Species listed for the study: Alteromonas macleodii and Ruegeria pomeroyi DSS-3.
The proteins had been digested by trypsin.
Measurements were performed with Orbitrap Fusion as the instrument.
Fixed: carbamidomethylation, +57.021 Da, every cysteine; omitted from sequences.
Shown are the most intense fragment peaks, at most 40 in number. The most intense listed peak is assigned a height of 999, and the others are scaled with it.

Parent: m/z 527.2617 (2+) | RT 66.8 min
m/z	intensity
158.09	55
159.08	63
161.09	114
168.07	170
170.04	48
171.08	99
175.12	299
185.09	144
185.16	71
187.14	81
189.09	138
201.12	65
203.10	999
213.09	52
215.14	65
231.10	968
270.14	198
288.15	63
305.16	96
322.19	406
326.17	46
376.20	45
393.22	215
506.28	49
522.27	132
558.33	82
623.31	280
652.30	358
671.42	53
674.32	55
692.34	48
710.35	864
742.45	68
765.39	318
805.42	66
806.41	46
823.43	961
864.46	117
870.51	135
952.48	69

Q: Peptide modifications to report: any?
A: None to report.

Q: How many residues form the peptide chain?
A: It has 9 residues.

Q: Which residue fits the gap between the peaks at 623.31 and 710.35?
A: The gap is 87.04, which matches serine (S), residue mass 87.03.

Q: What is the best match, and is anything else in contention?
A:
#1 TELSTEAFR (confidence 0.99)

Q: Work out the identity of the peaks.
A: 203.10 [a2+]; 231.10 [b2+]; 823.43 [y7+]; 710.35 [y6+]; 322.19 [y2+]; 175.12 [y1+]; 623.31 [y5+]; 393.22 [y3+]; 189.09 [int(ST)]; 522.27 [y4+]; 161.09 [int(ST-CO)]; 171.08 [int(ST-H2O)]; 305.16 [y2-NH3+]; 952.48 [y8+]; 805.42 [y7-H2O+]; 201.12 [int(LS)]; 158.09 [y1-NH3+]; 213.09 [b2-H2O+]; 692.34 [y6-H2O+]; 806.41 [y7-NH3+]; 326.17 [b3-H2O+]; 376.20 [y3-NH3+]